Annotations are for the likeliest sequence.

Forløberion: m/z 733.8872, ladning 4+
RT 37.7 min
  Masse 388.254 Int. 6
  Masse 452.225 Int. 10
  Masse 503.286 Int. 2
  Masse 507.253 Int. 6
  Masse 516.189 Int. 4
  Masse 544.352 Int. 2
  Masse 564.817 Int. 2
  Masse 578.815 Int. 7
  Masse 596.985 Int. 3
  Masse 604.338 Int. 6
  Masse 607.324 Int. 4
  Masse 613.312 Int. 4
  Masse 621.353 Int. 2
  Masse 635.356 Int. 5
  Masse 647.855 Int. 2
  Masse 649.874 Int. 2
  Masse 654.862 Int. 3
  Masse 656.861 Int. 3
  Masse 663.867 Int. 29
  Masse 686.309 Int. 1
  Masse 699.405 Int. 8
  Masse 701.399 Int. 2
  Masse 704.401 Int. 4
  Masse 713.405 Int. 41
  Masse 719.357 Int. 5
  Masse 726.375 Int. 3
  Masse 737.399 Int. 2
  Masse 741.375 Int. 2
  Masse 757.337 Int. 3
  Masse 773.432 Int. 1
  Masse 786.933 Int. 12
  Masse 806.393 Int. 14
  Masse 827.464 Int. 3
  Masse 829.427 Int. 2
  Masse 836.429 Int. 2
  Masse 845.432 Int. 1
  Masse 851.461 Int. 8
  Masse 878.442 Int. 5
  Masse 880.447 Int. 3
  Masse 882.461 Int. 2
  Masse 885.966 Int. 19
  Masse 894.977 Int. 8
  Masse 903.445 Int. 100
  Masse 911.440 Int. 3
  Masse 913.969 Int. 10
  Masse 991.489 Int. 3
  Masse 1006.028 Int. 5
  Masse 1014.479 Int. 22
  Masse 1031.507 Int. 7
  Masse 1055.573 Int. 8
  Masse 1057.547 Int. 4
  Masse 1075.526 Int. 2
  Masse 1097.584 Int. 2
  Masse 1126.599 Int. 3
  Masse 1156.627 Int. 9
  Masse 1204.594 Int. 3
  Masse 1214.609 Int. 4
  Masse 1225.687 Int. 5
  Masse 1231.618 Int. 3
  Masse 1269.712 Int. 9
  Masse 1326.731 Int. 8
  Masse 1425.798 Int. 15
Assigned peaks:
ion	m/z
y4+	388.254
y5+	503.286
y6+	604.338
y7+	719.357
y8+	806.393
y9+	903.445
y9++	452.225
y10+	1031.507
y12+	1231.618
b5+	544.352
b10+	1057.547
b11+	1156.627
b11++	578.815
b12+	1269.712
b12++	635.356
b13+	1326.731
b13++	663.867
b14+	1425.798
b14++	713.405
b15++	786.933
b16++	851.461
b17++	894.977
b17+++	596.985
y10-NH3+	1014.479
y10-H2O++	507.253
y12-NH3+	1214.609
y17-NH3++	880.447
b13-H2O++	654.862
b14-H2O++	704.401
b17-H2O++	885.966
b20-NH3++	1055.573
Best hit: VTKSKPETGEVIGVFESLQPSDTDLGAK, confident, 99%
Modifications: none
Elemental formula: C128H210N32O46
Error: +4.1 ppm
Bonds covered: 16 of 27
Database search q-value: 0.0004
Neutral mass: 2931.520 Da
Stretches of unproven order: V1-K5, P6-E10, L25-K28

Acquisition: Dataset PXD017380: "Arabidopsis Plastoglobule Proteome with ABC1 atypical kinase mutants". The biological source of the sample is Arabidopsis thaliana. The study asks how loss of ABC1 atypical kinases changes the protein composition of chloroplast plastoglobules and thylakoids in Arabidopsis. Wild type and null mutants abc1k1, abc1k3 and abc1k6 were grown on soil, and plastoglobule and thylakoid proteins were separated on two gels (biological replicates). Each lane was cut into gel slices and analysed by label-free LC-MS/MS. Digest: trypsin. Data acquired on Q Exactive.